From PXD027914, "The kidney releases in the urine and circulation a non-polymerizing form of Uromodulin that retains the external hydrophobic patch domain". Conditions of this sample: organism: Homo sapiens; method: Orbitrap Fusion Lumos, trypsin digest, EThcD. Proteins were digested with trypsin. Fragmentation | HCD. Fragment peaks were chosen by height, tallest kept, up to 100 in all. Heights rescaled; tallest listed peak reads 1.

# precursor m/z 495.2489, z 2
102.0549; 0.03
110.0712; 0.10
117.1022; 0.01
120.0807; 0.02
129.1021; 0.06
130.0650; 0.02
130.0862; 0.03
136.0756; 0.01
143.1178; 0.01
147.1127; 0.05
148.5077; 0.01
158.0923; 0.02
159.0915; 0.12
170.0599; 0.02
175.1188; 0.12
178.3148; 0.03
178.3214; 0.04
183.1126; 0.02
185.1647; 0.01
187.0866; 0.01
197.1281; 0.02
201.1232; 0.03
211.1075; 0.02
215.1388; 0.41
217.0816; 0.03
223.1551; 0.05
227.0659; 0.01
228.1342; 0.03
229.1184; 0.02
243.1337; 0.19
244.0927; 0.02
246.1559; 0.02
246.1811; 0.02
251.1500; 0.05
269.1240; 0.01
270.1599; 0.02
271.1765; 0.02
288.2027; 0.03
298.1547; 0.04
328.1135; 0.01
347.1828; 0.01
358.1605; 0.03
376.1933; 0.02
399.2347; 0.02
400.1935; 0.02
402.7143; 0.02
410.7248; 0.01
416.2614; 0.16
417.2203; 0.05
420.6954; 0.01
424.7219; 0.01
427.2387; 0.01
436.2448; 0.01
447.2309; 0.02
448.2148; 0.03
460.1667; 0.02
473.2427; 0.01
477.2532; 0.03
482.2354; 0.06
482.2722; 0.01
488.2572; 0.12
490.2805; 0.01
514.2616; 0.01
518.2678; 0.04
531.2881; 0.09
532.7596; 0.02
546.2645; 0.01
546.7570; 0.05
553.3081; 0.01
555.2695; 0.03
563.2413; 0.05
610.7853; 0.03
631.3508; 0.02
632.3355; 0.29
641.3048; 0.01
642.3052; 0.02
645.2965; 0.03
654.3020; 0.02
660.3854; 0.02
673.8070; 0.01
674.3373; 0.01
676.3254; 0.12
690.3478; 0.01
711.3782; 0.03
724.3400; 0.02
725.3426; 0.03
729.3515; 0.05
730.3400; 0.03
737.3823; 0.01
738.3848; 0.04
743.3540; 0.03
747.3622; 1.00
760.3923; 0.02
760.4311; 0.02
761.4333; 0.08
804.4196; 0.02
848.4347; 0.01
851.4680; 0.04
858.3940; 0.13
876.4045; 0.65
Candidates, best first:
1) IEDTDQLR (99%)
Mods: none
Elemental formula: C40H68N12O17
Precursor error: +0.7 ppm
Matched intensity: 59%
Cleavages seen: 7 of 7
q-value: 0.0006
Neutral mass: 988.483 Da
Order not fixed by the main ion series: none
Interpreted peaks: y1 at 175.1188; y2 at 288.2027; y3 at 416.2614; y4 at 531.2881; y5 at 632.3355; y6 at 747.3622; y7 at 876.4045; b2 at 243.1337; b3 at 358.1605; y1-NH3 at 158.0923; y2-NH3 at 271.1765; y3-NH3 at 399.2347; y4-NH3 at 514.2616; y6-H2O at 729.3515; y6-NH3 at 730.3400; y7-H2O at 858.3940; a2 at 215.1388; int. DT at 217.0816; int. DQ at 244.0927; int. DTDQ at 460.1667; imm E at 102.0549
Looks chimeric with: ERPVATGHDEQSWAQNR, 4+, precursor 495.99. Ions: y3 at 417.2203; b4 at 482.2722; y4 at 488.2572; b5 at 553.3081; y5 at 674.3373; b7 at 711.3782; b8 at 848.4347